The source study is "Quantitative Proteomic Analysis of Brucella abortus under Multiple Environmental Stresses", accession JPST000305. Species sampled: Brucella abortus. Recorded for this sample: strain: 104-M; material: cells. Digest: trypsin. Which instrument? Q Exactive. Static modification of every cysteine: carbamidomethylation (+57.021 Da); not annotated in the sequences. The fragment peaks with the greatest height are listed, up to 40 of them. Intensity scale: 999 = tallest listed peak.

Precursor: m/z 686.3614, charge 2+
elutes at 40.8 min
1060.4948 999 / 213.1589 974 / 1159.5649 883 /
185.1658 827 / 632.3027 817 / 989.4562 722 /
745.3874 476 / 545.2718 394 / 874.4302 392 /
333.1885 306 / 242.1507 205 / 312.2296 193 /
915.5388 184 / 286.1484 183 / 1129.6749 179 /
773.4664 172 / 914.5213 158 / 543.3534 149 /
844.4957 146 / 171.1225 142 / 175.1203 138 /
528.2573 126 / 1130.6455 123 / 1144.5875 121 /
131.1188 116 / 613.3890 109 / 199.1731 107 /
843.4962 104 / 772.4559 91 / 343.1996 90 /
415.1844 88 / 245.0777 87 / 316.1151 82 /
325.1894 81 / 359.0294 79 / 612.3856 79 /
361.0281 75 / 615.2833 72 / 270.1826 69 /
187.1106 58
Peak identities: 1060.4948 is y10, 213.1589 is b2, 1159.5649 is y11, 185.1658 is a2, 632.3027 is y6, 989.4562 is y9, 745.3874 is y7, 545.2718 is y5, 874.4302 is y8, 333.1885 is y3, 312.2296 is b3, 175.1203 is y1, 415.1844 is int(VADE), 245.0777 is int(DE), 316.1151 is int(ADE), 270.1826 is int(VVA)
Putative IDs:
* IVVADEISPDSAR, firm, 99%
PTMs: none | Chemical formula: C58H98N16O22 | Error: +3.0 ppm | Protein's organism: Brucella abortus | Neutral mass: 1370.708 Da | Order taken from the database: I1-V2, P9-D10, S11-A12
Looks chimeric with: IQTLAAGATPVTVK/2 at m/z 685.41, with 242.1507 is b2, 343.1996 is b3, 543.3534 is y5, 772.4559 is y8, 843.4962 is y9